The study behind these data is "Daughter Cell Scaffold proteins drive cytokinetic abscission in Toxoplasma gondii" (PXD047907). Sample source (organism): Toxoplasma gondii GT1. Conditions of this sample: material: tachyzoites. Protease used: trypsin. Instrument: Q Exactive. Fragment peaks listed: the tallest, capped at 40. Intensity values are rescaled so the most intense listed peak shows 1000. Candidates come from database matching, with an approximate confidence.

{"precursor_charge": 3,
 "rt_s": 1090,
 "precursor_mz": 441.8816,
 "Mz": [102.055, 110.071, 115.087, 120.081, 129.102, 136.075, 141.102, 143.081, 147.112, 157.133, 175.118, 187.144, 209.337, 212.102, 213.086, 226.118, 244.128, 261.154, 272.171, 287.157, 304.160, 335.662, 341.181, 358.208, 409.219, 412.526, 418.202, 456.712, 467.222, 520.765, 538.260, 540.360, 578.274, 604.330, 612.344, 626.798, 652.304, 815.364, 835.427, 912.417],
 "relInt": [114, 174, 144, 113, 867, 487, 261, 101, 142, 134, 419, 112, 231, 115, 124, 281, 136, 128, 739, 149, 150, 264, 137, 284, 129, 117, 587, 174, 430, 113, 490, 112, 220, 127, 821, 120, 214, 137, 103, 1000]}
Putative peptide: APDKPYNAYER [0.99]
Monoisotopic mass: 1322.6255 Da; Precursor mass error: -1.9 ppm; Intensity explained: 46%; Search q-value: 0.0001; From protein: Putative microtubule-associated protein RP/EB family (TGGT1_227650, A0A125YQN6); Position in protein: 139-149; Stretches of unproven order: D3-K4
What each peak is:
* 912.417 = y7
* 418.202 = y10+++
* 538.260 = y4
* 136.075 = immonium Y
* 467.222 = y3
* 175.118 = y1
* 141.102 = a2
* 578.274 = y9++
* 652.304 = y5
* 456.712 = y7++
* 304.160 = y2
* 341.181 = PDK internal
* 815.364 = y6
* 626.798 = y10++
* 102.055 = immonium E